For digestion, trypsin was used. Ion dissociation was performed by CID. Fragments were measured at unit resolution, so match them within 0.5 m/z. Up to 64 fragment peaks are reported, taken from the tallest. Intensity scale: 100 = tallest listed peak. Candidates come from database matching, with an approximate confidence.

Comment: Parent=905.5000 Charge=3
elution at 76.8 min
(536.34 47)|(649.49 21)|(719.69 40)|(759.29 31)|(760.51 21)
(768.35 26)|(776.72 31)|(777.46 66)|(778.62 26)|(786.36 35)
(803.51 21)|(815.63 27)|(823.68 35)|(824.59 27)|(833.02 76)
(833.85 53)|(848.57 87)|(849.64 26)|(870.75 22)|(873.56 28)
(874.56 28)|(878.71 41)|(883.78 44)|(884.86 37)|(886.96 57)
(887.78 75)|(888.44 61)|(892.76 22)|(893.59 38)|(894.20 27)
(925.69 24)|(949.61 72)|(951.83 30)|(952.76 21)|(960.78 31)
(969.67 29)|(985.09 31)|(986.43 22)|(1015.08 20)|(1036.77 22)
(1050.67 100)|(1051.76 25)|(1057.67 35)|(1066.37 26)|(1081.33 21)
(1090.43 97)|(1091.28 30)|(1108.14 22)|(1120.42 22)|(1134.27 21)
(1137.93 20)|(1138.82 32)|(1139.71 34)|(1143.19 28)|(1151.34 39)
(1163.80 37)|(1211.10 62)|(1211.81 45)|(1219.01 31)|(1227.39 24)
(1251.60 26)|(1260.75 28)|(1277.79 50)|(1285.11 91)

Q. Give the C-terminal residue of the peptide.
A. K = lysine.

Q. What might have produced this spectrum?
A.
1. VNSIGINNITIANINLTTAQLNQFK (prob. 99%)

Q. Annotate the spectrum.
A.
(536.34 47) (y4)|(649.49 21) (y5)|(719.69 40) (b14²⁺)|(759.29 31) (?)|(760.51 21) (?)
(768.35 26) (?)|(776.72 31) (b15²⁺)|(777.46 66) (y6)|(778.62 26) (y6+i)|(786.36 35) (?)
(803.51 21) (?)|(815.63 27) (?)|(823.68 35) (?)|(824.59 27) (?)|(833.02 76) (b16²⁺)
(833.85 53) (?)|(848.57 87) (y7)|(849.64 26) (y7+i)|(870.75 22) (?)|(873.56 28) (?)
(874.56 28) (?)|(878.71 41) (?)|(883.78 44) (b17²⁺)|(884.86 37) (?)|(886.96 57) (?)
(887.78 75) (?)|(888.44 61) (?)|(892.76 22) (?)|(893.59 38) (?)|(894.20 27) (?)
(925.69 24) (b9)|(949.61 72) (y8)|(951.83 30) (?)|(952.76 21) (?)|(960.78 31) (b19-H2O²⁺)
(969.67 29) (b19²⁺)|(985.09 31) (?)|(986.43 22) (?)|(1015.08 20) (?)|(1036.77 22) (?)
(1050.67 100) (y9)|(1051.76 25) (y9+i)|(1057.67 35) (?)|(1066.37 26) (y19²⁺)|(1081.33 21) (b21-H2O²⁺)
(1090.43 97) (b21²⁺)|(1091.28 30) (?)|(1108.14 22) (?)|(1120.42 22) (?)|(1134.27 21) (?)
(1137.93 20) (?)|(1138.82 32) (?)|(1139.71 34) (b11)|(1143.19 28) (?)|(1151.34 39) (y21²⁺)
(1163.80 37) (y10)|(1211.10 62) (b23²⁺)|(1211.81 45) (?)|(1219.01 31) (?)|(1227.39 24) (?)
(1251.60 26) (y23²⁺)|(1260.75 28) (y11-NH3)|(1277.79 50) (y11)|(1285.11 91) (b24²⁺)

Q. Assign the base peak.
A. That's y9 at m/z 1050.67, in other words the last 9 residues (TTAQLNQFK), charge 1+.